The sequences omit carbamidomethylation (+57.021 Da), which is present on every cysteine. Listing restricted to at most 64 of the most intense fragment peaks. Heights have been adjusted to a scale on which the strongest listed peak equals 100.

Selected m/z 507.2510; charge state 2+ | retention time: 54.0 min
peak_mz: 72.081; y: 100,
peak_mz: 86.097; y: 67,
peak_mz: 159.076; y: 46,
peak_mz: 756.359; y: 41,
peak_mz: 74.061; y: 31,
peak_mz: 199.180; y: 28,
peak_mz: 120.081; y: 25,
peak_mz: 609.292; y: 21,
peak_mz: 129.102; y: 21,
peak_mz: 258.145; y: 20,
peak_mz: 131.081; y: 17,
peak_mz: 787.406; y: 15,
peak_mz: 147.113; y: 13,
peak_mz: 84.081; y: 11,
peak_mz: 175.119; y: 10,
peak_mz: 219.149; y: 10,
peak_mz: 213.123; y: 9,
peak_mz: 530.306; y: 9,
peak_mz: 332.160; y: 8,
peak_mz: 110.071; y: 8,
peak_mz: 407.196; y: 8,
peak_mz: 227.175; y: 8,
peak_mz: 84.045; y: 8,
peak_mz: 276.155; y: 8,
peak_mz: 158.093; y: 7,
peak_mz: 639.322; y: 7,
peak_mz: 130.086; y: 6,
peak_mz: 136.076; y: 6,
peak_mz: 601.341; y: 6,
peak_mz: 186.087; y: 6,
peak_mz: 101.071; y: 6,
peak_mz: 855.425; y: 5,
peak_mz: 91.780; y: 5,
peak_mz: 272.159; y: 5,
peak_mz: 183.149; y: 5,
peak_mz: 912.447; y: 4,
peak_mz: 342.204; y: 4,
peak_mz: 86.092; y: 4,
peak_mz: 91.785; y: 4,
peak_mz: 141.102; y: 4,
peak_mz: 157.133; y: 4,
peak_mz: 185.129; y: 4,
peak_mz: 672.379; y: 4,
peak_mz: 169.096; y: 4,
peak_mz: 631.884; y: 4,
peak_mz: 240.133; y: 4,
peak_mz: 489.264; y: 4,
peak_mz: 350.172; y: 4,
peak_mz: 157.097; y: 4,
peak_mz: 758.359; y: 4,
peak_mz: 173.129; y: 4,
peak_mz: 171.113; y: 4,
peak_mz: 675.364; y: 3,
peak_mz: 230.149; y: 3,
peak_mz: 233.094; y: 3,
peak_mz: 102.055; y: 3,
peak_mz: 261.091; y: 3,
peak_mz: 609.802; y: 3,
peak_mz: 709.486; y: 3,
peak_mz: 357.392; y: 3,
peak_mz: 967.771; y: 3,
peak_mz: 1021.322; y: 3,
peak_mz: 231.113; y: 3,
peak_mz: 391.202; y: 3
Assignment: TGVFTTMEK (confidence 0.99)
Modified residues: none
Elemental formula: C44H72N10O15S
Calculated mass: 1012.4899 Da
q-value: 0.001
Specificity: one end was not made by the enzyme
Peak assignments: 72.081 (imm V) | 74.061 (a1) | 84.045 (imm E-H2O) | 84.081 (imm K-NH3) | 102.055 (imm E) | 120.081 (imm F) | 129.102 (y1-H2O) | 130.086 (y1-NH3) | 131.081 (a2) | 147.113 (y1) | 157.097 (internal-GV) | 159.076 (b2) | 230.149 (a3) | 233.094 (internal-TM) | 240.133 (b3-H2O) | 258.145 (b3) | 261.091 (internal-ME) | 276.155 (y2) | 332.160 (internal-FTT-H2O) | 350.172 (internal-FTT) | 407.196 (y3) | 609.292 (y5) | 756.359 (y6) | 855.425 (y7) | 912.447 (y8)

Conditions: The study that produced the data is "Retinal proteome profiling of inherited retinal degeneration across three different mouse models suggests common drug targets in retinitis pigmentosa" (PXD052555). Sample species: Mus musculus. Recorded for this sample: material: retina; genotype: wild type; health: healthy; time: postnatal day 38; setting: dark rearing to postnatal day 28, then cyclic light rearing for 9 days; sex: male. Digestion of the proteins employed trypsin. Instrument = Q Exactive; fragmentation = HCD.